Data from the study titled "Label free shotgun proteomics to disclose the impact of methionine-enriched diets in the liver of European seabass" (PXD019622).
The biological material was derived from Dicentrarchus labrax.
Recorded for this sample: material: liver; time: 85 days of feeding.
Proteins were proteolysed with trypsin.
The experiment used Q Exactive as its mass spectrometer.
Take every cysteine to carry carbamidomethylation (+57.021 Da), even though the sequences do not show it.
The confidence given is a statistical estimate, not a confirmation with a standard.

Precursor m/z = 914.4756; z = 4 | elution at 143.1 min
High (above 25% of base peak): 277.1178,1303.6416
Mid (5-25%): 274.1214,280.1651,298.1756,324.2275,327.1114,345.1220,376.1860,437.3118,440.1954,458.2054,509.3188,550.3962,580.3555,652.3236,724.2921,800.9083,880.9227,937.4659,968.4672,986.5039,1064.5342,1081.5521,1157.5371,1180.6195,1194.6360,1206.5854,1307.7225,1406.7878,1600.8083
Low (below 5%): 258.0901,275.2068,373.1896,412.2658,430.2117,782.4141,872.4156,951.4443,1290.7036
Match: ILPLLTENQDGLVFEVICPSIPGYGFSDAPHKK
How sure: 0.99
Next best: none found
Matched intensity: 83%
Bond coverage: 17 of 32
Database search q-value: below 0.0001
Protein: Epoxide hydrolase (ephx5, A0A8C4D8I4)
Protein positions: 178-210
Taxon: Dicentrarchus labrax
Annotation: {"258.0901": "internal CP", "274.1214": "internal IC", "275.2068": "y2", "277.1178": "internal FE", "280.1651": "internal PSI-H2O", "298.1756": "internal PSI", "324.2275": "b3", "327.1114": "internal CPS-H2O", "345.1220": "internal CPS", "373.1896": "internal VIC", "376.1860": "internal VFE", "412.2658": "y3", "437.3118": "b4", "458.2054": "internal ICPS", "509.3188": "y4", "550.3962": "b5", "580.3555": "y5", "652.3236": "y12^2", "782.4141": "y7", "800.9083": "y15^2", "872.4156": "y16-NH3^2", "880.9227": "y16^2", "937.4659": "y17^2", "986.5039": "y9", "1194.6360": "b11", "1206.5854": "y11", "1290.7036": "b12-NH3", "1303.6416": "y12", "1307.7225": "b12", "1406.7878": "b13", "1600.8083": "y15"}